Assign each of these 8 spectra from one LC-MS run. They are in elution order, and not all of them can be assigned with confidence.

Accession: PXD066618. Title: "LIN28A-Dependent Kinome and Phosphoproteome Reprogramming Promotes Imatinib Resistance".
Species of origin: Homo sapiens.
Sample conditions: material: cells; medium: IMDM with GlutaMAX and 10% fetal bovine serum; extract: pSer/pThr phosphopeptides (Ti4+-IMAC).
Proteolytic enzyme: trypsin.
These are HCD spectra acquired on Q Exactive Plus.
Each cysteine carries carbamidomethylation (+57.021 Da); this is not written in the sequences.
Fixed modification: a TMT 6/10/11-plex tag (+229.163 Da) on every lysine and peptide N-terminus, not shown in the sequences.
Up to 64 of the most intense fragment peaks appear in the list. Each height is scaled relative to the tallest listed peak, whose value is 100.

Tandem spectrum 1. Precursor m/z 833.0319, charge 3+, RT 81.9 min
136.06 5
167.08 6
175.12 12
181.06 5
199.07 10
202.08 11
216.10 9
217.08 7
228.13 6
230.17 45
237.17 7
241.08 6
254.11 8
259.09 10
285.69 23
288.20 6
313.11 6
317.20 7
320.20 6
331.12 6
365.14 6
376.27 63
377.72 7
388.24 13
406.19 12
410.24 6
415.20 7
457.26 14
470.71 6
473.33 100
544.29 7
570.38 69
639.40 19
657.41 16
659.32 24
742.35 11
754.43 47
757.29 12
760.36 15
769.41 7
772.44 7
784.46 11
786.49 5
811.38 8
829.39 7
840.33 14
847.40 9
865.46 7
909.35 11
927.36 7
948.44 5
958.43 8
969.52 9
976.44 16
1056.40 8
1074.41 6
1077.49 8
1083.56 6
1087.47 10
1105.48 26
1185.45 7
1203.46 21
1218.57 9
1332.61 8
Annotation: 473.33 [y2] | 570.38 [y3] | 376.27 [y1] | 754.43 [y5-H3PO4] | 230.17 [intact tag] | 1105.48 [b9-H3PO4] | 659.32 [b5-H3PO4] | 285.69 [y3 2+] | 1203.46 [b9] | 639.40 [y4-H3PO4] | 976.44 [b8-H3PO4] | 760.36 [b6-H3PO4] | 457.26 [b3-H3PO4] | 840.33 [b6-H2O] | 388.24 [b2] | 757.29 [b5] | 202.08 [internal NS] | 259.09 [internal EE] | 199.07 [internal DT-H2O] | 1218.57 [b10-H3PO4] | 969.52 [y7-H3PO4] | 847.40 [b7-H3PO4] | 216.10 [internal SQ] | 1332.61 [b11-H3PO4] | 1056.40 [b8-H2O] | 544.29 [b4-H3PO4] | 317.20 [b1] | 237.17 [y2 2+] | 217.08 [internal DT] | 1185.45 [b9-H2O] | 927.36 [b7-H2O] | 377.72 [y5-H3PO4 2+] | 228.13 [internal LN] | 313.11 [internal SQD-H2O] | 331.12 [internal SQD] | 1074.41 [b8] | 241.08 [internal EE-H2O] | 1083.56 [y8-H3PO4] | 320.20 [y4-H3PO4 2+]
Likeliest peptide: SAS(ph)SDTSEELNSQDS(ph)PPK
Confidence: 60%
Could also be: SAS(ph)SDTSEELNS(ph)QDSPPK, probability 15%; SASS(ph)DTSEELNSQDS(ph)PPK, probability 15%
These differ only in where the modification sits.

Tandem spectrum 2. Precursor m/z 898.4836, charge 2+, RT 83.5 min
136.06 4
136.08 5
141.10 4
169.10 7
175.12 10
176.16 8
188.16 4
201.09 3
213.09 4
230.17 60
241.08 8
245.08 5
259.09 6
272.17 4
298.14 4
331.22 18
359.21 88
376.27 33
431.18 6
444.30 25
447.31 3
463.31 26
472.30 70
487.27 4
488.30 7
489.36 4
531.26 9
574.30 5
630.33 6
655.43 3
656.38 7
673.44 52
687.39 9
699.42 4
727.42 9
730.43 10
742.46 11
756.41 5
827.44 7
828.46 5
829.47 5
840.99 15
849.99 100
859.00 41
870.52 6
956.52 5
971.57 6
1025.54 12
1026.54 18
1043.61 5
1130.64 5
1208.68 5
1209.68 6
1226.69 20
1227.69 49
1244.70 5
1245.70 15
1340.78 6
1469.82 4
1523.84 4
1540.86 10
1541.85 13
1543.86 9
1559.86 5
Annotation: 359.21 [b1] | 472.30 [b2] | 230.17 [intact tag] | 673.44 [y4] | 376.27 [y1] | 463.31 [y2] | 444.30 [a2] | 1226.69 [y10-H3PO4] | 331.22 [a1] | 1025.54 [b8-H3PO4] | 742.46 [y5-H3PO4] | 727.42 [b5] | 656.38 [b4] | 971.57 [y7-H3PO4] | 870.52 [y6-H3PO4] | 956.52 [b7] | 828.46 [b6] | 699.42 [a5] | 655.43 [y4-H2O]
Likeliest peptide: EIPSATQS(ph)PISK
Confidence: 99%
Could also be: n/a

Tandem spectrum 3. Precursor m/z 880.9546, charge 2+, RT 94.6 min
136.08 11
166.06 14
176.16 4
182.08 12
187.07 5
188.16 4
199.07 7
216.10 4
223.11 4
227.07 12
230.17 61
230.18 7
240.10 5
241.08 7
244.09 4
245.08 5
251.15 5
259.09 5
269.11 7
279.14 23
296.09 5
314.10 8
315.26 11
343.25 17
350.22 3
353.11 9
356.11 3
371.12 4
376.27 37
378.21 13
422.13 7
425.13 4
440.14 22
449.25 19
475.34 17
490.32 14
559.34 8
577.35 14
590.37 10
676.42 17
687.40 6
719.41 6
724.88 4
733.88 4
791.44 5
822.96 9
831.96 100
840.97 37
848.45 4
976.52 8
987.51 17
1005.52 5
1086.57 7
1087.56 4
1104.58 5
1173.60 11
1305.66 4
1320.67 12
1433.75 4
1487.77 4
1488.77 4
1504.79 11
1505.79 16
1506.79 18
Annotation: 831.96 [precursor-H3PO4 2+] | 230.17 [intact tag] | 376.27 [y1] | 676.42 [y4] | 987.51 [b7-H3PO4] | 343.25 [b1] | 577.35 [y3] | 490.32 [b2] | 1320.67 [y10-H3PO4] | 315.26 [a1] | 1173.60 [b9-H3PO4] | 976.52 [y7] | 559.34 [b3-H3PO4] | 1086.57 [b8-H3PO4] | 687.40 [b4-H3PO4] | 1104.58 [y8] | 791.44 [y5] | 1087.56 [y8-NH3]
Likeliest peptide: LFS(ph)QGQDVSNK
Confidence: 99%
Could also be: n/a

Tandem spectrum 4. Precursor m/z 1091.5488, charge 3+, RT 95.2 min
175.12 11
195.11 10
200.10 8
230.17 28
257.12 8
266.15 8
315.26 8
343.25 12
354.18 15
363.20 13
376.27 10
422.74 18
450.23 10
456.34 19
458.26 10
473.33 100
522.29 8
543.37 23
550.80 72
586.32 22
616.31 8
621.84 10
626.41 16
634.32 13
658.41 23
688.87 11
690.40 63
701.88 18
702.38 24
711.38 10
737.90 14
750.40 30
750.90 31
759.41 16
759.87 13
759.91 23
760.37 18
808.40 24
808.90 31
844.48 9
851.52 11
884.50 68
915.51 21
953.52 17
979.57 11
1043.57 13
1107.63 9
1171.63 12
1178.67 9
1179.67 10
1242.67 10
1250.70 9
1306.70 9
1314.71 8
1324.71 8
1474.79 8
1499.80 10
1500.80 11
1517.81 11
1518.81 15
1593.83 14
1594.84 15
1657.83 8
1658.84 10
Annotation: 473.33 [y2] | 884.50 [y6] | 690.40 [b4] | 808.90 [y13 2+ isotope] | 230.17 [intact tag] | 808.40 [y13 2+] | 759.91 [y13-H3PO4 2+ isotope] | 658.41 [y4] | 543.37 [b3] | 915.51 [b7] | 456.34 [b2] | 760.37 [y12 2+ isotope] | 953.52 [y7-H3PO4] | 626.41 [b4-CH4SO] | 759.41 [y13-H3PO4 2+] | 1518.81 [y13-H3PO4 isotope] | 354.18 [internal PGAQ] | 1594.84 [b16-CH4SO isotope] | 1593.83 [b16-CH4SO] | 363.20 [internal PPPA] | 1043.57 [b8] | 759.87 [y12 2+] | 343.25 [b1] | 1171.63 [b10] | 1517.81 [y13-H3PO4] | 979.57 [b8-CH4SO] | 851.52 [b7-CH4SO] | 1242.67 [b11] | 376.27 [y1] | 195.11 [internal PP] | 1179.67 [b11-CH4SO isotope] | 1658.84 [b16 isotope] | 1107.63 [b10-CH4SO] | 844.48 [b6] | 1178.67 [b11-CH4SO] | 266.15 [internal PPA] | 1657.83 [b16] | 200.10 [internal AQ] | 257.12 [internal GAQ] | 315.26 [a1]
Likeliest peptide: LLSM(ox)PGAQGAAAAGSEPPPATTS(ph)PEGQPK
Confidence: 95%
Could also be: n/a

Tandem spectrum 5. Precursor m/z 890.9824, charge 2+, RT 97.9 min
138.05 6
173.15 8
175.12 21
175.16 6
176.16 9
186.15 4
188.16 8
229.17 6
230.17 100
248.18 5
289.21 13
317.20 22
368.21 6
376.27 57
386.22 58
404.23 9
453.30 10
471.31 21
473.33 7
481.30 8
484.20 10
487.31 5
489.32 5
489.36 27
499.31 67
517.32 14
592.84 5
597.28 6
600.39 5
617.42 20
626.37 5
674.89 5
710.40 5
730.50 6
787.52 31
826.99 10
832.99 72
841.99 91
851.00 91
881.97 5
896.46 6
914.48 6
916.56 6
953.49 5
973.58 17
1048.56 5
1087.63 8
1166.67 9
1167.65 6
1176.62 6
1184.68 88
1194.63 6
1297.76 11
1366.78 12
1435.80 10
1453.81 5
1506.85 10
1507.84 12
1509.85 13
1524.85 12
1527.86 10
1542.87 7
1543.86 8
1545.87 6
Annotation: 230.17 [intact tag] | 841.99 [precursor-H3PO4 2+] | 1184.68 [y9] | 499.31 [b3-H3PO4] | 386.22 [b2-H3PO4] | 376.27 [y1] | 787.52 [y5] | 489.36 [y2] | 317.20 [b1] | 617.42 [y3] | 973.58 [y7] | 289.21 [a1] | 1366.78 [y11-H3PO4] | 1297.76 [y10] | 484.20 [b2] | 1166.67 [y9-H2O] | 1087.63 [y8] | 1167.65 [y9-NH3] | 896.46 [b7-H3PO4] | 730.50 [y4] | 916.56 [y6] | 1194.63 [b10-H3PO4] | 597.28 [b3] | 881.97 [precursor-H2O 2+] | 953.49 [b8-H3PO4] | 592.84 [y9 2+] | 600.39 [y3-NH3] | 710.40 [b5-H3PO4]
Likeliest peptide: SS(ph)LPNGEGLQLK
Confidence: 99%
Could also be: n/a

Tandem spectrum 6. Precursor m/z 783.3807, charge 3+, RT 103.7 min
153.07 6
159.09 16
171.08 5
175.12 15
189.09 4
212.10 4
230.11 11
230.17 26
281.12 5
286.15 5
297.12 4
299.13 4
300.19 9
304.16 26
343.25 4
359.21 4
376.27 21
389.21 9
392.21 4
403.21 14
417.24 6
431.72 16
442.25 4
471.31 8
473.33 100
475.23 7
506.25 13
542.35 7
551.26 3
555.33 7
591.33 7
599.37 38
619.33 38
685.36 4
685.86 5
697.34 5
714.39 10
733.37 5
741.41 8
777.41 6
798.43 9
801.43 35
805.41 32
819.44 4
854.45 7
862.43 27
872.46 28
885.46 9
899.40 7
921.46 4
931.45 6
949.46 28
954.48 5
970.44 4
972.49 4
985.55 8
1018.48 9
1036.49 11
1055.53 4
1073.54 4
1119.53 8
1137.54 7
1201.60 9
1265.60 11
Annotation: 473.33 [y2] | 619.33 [b3] | 599.37 [y4-H3PO4] | 801.43 [y6-H3PO4] | 805.41 [b4] | 949.46 [b6] | 872.46 [y7-H3PO4] | 862.43 [b5] | 230.17 [intact tag] | 376.27 [y1] | 159.09 [imm W] | 506.25 [b2] | 1036.49 [b7] | 230.11 [internal TQ] | 1265.60 [b9] | 714.39 [y5-H3PO4] | 885.46 [b6-CH4SO] | 300.19 [y4-H3PO4 2+] | 1018.48 [b7-H2O] | 1201.60 [b9-CH4SO] | 798.43 [b5-CH4SO] | 741.41 [b4-CH4SO] | 1119.53 [b8-H2O] | 985.55 [y8-H3PO4] | 591.33 [a3] | 555.33 [b3-CH4SO] | 899.40 [y6] | 542.35 [y3-H3PO4] | 1137.54 [b8] | 931.45 [b6-H2O] | 777.41 [a4] | 171.08 [internal ST-H2O] | 697.34 [y4] | 189.09 [internal ST] | 359.21 [b1] | 970.44 [y7] | 972.49 [b7-CH4SO] | 1073.54 [b8-CH4SO] | 442.25 [b2-CH4SO] | 212.10 [internal TQ-H2O] | 921.46 [a6]
Likeliest peptide: EM(ox)LWGSSTQLASDGS(ph)PK
Confidence: 99%
Could also be: n/a

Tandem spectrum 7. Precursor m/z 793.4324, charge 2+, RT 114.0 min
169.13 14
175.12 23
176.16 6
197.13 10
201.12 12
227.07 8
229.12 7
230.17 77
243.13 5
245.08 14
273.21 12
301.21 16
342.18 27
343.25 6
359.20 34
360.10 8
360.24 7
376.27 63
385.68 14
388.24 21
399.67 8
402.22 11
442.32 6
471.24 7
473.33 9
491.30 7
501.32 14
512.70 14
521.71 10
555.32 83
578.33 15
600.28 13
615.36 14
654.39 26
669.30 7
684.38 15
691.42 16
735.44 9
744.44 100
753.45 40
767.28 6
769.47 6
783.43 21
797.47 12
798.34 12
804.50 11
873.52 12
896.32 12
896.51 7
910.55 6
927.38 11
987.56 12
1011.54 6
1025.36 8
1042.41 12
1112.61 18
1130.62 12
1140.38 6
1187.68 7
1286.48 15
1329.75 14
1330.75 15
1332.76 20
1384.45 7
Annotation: 744.44 [precursor-H3PO4 2+] | 230.17 [intact tag] | 376.27 [y1] | 388.24 [b2] | 1112.61 [b9-H3PO4] | 301.21 [b1] | 691.42 [y4] | 684.38 [b5-H3PO4] | 578.33 [y3] | 615.36 [b4] | 501.32 [b3] | 873.52 [y6-H3PO4] | 797.47 [b6-H3PO4] | 273.21 [a1] | 987.56 [y7-H3PO4] | 804.50 [y5] | 473.33 [a3] | 1187.68 [y9-H3PO4] | 491.30 [y2] | 360.24 [a2] | 910.55 [b7-H3PO4]
Likeliest peptide: ASINS(ph)LLSDK
Confidence: 99%
Could also be: n/a

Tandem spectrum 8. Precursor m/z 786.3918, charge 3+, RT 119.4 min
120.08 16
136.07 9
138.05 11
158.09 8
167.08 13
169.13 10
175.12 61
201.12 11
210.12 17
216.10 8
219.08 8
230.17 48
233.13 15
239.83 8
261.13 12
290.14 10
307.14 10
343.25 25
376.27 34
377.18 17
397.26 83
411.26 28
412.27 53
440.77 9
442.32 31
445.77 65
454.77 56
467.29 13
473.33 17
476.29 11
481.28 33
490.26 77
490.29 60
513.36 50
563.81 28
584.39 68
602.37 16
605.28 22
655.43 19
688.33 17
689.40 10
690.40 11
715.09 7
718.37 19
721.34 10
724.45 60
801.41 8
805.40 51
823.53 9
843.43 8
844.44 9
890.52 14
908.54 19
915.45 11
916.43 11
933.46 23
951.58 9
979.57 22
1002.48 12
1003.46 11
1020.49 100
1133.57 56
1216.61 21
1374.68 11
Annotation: 1020.49 [y9] | 490.26 [y4] | 584.39 [b4] | 175.12 [y1] | 724.45 [b6-H3PO4] | 1133.57 [y10] | 805.40 [y7] | 513.36 [b3] | 230.17 [intact tag] | 442.32 [b2] | 343.25 [b1] | 933.46 [y8] | 605.28 [y5] | 979.57 [b9-H3PO4] | 1216.61 [y11-CH4SO] | 718.37 [y6] | 908.54 [b8-H3PO4] | 655.43 [b5] | 377.18 [y3] | 233.13 [internal M(ox)L-CO] | 261.13 [internal M(ox)L] | 1002.48 [y9-H2O] | 201.12 [internal LS] | 1003.46 [y9-NH3] | 916.43 [y8-NH3] | 1374.68 [y13-CH4SO] | 915.45 [y8-H2O] | 290.14 [y2] | 219.08 [internal AM(ox)] | 216.10 [internal SQ] | 158.09 [y1-NH3]
Likeliest peptide: LVAAAS(ph)PSAM(ox)LSQSLDLSDR
Confidence: 98%
Could also be: n/a